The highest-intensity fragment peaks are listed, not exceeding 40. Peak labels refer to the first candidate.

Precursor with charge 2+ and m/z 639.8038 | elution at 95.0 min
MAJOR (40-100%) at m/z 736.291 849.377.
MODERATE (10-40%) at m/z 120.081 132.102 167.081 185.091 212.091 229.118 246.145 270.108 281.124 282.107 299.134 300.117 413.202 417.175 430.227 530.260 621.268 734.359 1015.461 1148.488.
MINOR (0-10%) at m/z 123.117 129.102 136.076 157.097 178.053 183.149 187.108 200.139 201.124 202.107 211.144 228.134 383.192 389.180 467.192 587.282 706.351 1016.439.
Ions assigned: {"132.102": "y1", "246.145": "y2", "430.227": "y4", "211.144": "b2", "383.192": "b4", "530.260": "b5", "587.282": "b6", "849.377": "b8", "228.134": "y2-H2O", "229.118": "y2-NH3", "413.202": "y4-NH3", "1148.488": "y11-NH3", "1015.461": "b10-H2O", "183.149": "a2", "157.097": "PS-CO internal", "167.081": "PS-H2O internal", "185.091": "PS internal", "270.108": "PGD internal", "281.124": "PSN-H2O internal", "282.107": "DPS-H2O internal", "299.134": "PSN internal", "300.117": "DPS internal", "417.175": "PGDF internal", "467.192": "DFGF internal", "621.268": "PGDFGF internal", "120.081": "F immonium"}
Possible sequences:
1. IPGDFGFDPSNL 99%
Calculated mass: 1277.5928 Da
Backbone bonds with an ion: 7 of 11
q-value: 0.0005
Protein's organism: Ectocarpus siliculosus
Neutral mass: 1277.593 Da
Termini: one end was not made by the enzyme
Residues whose order the peaks leave open: I1-P2, G3-D4, F7-D8, P9-S10

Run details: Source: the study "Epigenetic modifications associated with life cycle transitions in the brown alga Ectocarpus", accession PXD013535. organism=Ectocarpus siliculosus. Conditions of this sample: strain: Ec32; material: histones from isolated nuclei; extract: acid-extracted histones, SDS-PAGE gel band, protease digest. Protein digestion was performed with trypsin. Data were collected with HCD fragmentation on Q Exactive HF-X.